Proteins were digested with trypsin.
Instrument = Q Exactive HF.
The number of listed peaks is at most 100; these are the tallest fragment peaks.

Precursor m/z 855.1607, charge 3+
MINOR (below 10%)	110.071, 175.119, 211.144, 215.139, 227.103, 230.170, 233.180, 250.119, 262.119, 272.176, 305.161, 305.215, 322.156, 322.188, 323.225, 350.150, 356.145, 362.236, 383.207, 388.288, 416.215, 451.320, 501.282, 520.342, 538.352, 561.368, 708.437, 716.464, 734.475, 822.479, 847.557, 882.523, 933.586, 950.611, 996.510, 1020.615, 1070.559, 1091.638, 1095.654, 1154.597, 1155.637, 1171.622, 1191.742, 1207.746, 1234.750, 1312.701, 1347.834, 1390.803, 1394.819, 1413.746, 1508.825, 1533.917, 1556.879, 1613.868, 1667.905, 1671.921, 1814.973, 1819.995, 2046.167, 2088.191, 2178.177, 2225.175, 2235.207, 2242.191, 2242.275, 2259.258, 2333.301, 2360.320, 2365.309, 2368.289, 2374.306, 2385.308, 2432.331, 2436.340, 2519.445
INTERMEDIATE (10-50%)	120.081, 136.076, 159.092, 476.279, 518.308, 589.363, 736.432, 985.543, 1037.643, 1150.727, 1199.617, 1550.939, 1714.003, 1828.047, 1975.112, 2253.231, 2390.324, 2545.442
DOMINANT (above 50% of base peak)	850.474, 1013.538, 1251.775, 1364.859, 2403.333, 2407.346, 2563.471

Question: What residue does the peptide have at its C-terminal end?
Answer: Arginine [R].

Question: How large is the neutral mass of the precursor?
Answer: 2562.460 Da, obtained as 3 × (m/z − 1.00728).

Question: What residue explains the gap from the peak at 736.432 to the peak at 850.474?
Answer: Gap of 114.042 observed, consistent with residue mass 114.043 for asparagine (N).

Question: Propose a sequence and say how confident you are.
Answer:
- [TMTpro]-GNIFNYWITISK[TMTpro]PVFR - 99%

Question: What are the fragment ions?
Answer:
mz,ion
2563.471,parent
1251.775,y8
1013.538,b6
850.474,b5
1364.859,y9
589.363,b3
1550.939,y10
1037.643,y6
159.092,immonium W
736.432,b4
136.076,immonium Y
1150.727,y7
518.308,y4
120.081,immonium F
476.279,b2
1714.003,y11
1199.617,b7
1828.047,y12
1975.112,y13
985.543,a6
950.611,y5
561.368,a3
175.119,y1
1312.701,b8
305.215,intact tag
1171.622,a7
1234.750,y8-NH3
262.119,int. FN
1020.615,y6-NH3
362.236,b1
822.479,a5
1413.746,b9
734.475,int. TISK[TMTpro]
708.437,a4
1347.834,y9-NH3
520.342,int. SK[TMTpro]
501.282,y4-NH3
716.464,int. SK[TMTpro]PV
322.188,y2
305.161,y2-NH3
2046.167,b12
350.150,int. YW
933.586,y5-NH3
1533.917,y10-NH3
2088.191,y14
2242.275,b14
1508.825,b10-H2O
996.510,b6-NH3
215.139,int. IT
1613.868,b11
322.156,int. YW-CO

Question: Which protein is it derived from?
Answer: Transmembrane protein 126A (Tmem126a, Q5HZA9), residues 143 to 158.